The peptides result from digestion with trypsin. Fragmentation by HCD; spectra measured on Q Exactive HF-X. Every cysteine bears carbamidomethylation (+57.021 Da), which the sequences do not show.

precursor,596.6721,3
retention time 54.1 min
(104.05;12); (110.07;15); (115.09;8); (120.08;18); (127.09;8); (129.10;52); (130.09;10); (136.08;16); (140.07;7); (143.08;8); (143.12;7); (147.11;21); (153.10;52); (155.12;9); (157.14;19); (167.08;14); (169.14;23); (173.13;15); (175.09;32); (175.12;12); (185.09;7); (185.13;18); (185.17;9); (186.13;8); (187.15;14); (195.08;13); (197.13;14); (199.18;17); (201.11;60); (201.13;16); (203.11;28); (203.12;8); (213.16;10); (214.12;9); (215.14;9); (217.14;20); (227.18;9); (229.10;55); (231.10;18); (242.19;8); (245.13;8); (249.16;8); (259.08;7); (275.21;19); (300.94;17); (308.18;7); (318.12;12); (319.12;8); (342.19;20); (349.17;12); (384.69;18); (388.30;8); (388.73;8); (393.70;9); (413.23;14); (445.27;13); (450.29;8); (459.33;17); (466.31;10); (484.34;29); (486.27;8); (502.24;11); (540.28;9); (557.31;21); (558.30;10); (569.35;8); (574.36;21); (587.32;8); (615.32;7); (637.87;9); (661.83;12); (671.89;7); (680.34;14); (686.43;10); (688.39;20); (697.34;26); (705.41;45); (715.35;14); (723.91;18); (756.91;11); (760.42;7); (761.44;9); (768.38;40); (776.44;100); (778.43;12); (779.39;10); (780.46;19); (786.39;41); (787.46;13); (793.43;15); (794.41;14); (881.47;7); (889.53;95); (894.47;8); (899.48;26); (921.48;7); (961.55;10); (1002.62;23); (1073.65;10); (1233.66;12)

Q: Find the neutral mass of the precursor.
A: 1786.994 Da, calculated as (m/z − 1.00728) × 3.

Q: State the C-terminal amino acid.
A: Lysine, i.e. K.

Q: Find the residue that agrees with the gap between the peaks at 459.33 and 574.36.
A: Difference 115.03, in line with aspartate (D) (residue mass 115.03).

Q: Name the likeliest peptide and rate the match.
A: PMLATGGSAILAMDALKK, very strong, 99%

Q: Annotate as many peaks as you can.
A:
* 104.05 = Imm-M
* 129.10 = y1-18
* 130.09 = y1-17
* 147.11 = y1
* 157.14 = int. LA-28
* 185.13 = int. LA
* 199.18 = int. IL-28
* 201.11 = a2
* 217.14 = int. ML-28
* 227.18 = int. IL
* 229.10 = b2
* 242.19 = int. LK
* 245.13 = int. ML
* 275.21 = y2
* 318.12 = int. AMD
* 342.19 = b3
* 388.30 = y3
* 388.73 = y7^2
* 413.23 = b4
* 445.27 = y8^2
* 459.33 = y4
* 574.36 = y5
* 637.87 = y13^2
* 688.39 = y14^2
* 697.34 = b8-18
* 705.41 = y6
* 715.35 = b8
* 723.91 = y15^2
* 768.38 = b9-18
* 776.44 = y7
* 780.46 = y16^2
* 786.39 = b9
* 881.47 = b10-18
* 889.53 = y8
* 899.48 = b10
* 1002.62 = y9
* 1073.65 = y10

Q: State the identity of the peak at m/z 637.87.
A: Ion y13^2 is the peak at m/z 637.87: the last 13 residues (GGSAILAMDALKK), charge 2+.

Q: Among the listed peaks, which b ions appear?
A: b2, b3, b4, b8, b9 and b10.

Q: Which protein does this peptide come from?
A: Uracil phosphoribosyltransferase (upp, A0A2X0SG18, Brochothrix thermosphacta), residues 134 to 151.

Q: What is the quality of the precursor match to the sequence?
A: Calc. m/z 596.6634, error +14.5 ppm.